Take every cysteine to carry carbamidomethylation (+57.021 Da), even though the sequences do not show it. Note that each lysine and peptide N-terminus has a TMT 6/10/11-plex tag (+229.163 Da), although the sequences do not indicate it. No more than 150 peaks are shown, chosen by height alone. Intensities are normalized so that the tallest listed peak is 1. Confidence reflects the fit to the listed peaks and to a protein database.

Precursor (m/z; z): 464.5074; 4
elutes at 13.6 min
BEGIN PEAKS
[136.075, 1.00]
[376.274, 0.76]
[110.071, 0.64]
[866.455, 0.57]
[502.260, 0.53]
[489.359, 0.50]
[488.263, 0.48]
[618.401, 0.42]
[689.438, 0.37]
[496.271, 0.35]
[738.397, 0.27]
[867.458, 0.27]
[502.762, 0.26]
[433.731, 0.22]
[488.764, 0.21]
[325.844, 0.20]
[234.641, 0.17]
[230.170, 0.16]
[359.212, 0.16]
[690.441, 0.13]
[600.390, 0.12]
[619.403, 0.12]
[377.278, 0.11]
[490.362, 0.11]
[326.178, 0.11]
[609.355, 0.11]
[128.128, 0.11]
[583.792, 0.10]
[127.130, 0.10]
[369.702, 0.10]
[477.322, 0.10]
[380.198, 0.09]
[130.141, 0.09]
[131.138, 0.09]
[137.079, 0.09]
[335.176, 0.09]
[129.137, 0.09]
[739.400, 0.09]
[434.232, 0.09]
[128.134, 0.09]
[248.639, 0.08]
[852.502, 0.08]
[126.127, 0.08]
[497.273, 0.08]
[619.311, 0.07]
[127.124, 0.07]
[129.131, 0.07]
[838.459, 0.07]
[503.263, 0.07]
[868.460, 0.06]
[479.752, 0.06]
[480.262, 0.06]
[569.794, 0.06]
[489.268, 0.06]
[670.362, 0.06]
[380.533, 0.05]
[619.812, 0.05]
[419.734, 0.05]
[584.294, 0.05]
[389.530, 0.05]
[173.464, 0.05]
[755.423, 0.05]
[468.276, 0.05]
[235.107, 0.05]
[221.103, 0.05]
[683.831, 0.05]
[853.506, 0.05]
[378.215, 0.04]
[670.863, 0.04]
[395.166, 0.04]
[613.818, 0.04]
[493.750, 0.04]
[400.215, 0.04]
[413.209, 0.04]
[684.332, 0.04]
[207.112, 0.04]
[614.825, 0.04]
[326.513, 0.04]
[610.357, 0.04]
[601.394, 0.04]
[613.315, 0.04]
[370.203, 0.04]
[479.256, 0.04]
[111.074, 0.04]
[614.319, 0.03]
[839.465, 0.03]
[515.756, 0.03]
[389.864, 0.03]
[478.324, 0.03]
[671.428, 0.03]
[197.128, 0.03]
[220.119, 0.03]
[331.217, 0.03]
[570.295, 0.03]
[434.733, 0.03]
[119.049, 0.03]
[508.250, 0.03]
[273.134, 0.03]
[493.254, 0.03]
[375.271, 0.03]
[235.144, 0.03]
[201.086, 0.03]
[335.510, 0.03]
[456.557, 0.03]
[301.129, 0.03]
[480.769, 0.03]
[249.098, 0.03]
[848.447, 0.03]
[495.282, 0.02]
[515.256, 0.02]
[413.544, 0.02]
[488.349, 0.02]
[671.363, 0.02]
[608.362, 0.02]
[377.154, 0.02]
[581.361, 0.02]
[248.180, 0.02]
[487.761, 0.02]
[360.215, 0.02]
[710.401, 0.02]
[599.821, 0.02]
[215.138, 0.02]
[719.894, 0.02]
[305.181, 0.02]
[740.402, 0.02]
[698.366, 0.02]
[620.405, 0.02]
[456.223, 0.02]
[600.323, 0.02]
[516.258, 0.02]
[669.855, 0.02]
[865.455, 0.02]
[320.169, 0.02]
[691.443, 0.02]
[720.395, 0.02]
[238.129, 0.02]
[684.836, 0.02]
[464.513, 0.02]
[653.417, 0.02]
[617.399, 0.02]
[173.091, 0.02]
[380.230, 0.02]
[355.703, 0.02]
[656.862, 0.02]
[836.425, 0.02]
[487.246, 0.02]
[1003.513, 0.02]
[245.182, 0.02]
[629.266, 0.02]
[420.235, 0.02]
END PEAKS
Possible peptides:
* EHLEQHYAELK	secure
Precursor mass error: -2.0 ppm; Cleavages seen: 10 of 10; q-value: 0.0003; Protein's organism: Chaetomium thermophilum; Precursor neutral mass: 1854.000 Da
Assigned peaks: 136.075 immonium Y, 376.274 y1, 110.071 immonium H, 866.455 b5, 502.260 b6^2, 489.359 y2, 618.401 y3, 689.438 y4, 496.271 b2, 738.397 b4, 867.458 b5 M+1, 502.762 b6^2 M+1, 433.731 b5^2, 230.170 tag ion, 359.212 b1, 690.441 y4 M+1, 600.390 y3-H2O, 619.403 y3 M+1, 377.278 y1 M+1, 490.362 y2 M+1, 609.355 b3, 128.128 reporter, 583.792 b7^2, 127.130 reporter, 369.702 b4^2, 130.141 reporter, 131.138 reporter, 137.079 immonium Y M+1, 335.176 b6^3, 129.137 reporter, 739.400 b4 M+1, 434.232 b5^2 M+1, 128.134 reporter, 248.639 b2^2, 852.502 y5, 126.127 reporter, 497.273 b2 M+1, 619.311 b8^2, 127.124 reporter, 129.131 reporter, 838.459 a5, 503.263 b6^2 M+2, 868.460 b5 M+2, 619.812 b8^2 M+1, 584.294 b7^2 M+1, 389.530 b7^3, 468.276 a2, 235.107 internal-YA, 683.831 b9^2, 853.506 y5 M+1, 395.166 internal-EQH, 493.750 b6-NH3^2, 413.209 b8^3, 684.332 b9^2 M+1, 207.112 internal-YA-CO, 610.357 b3 M+1, 601.394 y3-H2O M+1, 370.203 b4^2 M+1, 111.074 immonium H M+1, 839.465 a5 M+1, 389.864 b7^3 M+1, 671.428 y4-H2O, 331.217 a1, 434.733 b5^2 M+2, 508.250 internal-HLEQ, 273.134 internal-HY-CO, 493.254 b6-H2O^2, 201.086 internal-AE, 335.510 b6^3 M+1, 456.557 b9^3 M+1, 301.129 internal-HY, 848.447 b5-H2O, 495.282 y6^2, 413.544 b8^3 M+1, 377.154 internal-EQH-H2O, 581.361 a3, 360.215 b1 M+1, 710.401 a4, 305.181 b3^2, 740.402 b4 M+2, 620.405 y3 M+2, 456.223 b9^3, 691.443 y4 M+2, 684.836 b9^2 M+2, 173.091 internal-AE-CO, 1003.513 b6, 245.182 y2^2

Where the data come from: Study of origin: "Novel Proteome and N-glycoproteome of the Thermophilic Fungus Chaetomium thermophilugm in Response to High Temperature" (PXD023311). The sample under study is from Thermochaetoides thermophila. The enzyme used for digestion was trypsin. The instrument was Q Exactive Plus, and the fragmentation method was HCD.